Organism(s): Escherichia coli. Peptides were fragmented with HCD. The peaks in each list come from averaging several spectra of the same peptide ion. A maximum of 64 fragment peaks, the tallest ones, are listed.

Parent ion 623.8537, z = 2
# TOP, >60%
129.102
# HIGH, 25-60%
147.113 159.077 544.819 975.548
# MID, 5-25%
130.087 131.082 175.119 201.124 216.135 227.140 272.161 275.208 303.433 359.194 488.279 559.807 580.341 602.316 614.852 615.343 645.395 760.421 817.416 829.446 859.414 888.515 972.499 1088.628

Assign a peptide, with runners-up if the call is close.
1) SALSKDEQIKK (confidence 99%)

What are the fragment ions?
129.102: y1-H2O, 975.548: y8, 147.113: y1, 159.077: b2, 544.819: y9++, 131.082: a2, 275.208: y2, 760.421: y6, 488.279: y8++, 888.515: y7, 130.087: y1-NH3, 216.135: int. SK, 272.161: b3, 972.499: b9, 859.414: b8, 645.395: y5, 1088.628: y9, 602.316: b6, 614.852: prec-H2O++, 201.124: int. LS, 580.341: y10++, 359.194: b4, 615.343: prec-NH3++

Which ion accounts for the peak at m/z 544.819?
m/z 544.819 represents y9++, namely the last 9 residues (LSKDEQIKK), charge 2+.

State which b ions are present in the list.
b2, b3, b4, b6, b8 and b9.

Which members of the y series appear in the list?
y1, y2, y5, y6, y7, y8, y9 and y10.

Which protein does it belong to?
Outer membrane lipoprotein DolP (dolP, P64596), residues 56 to 66.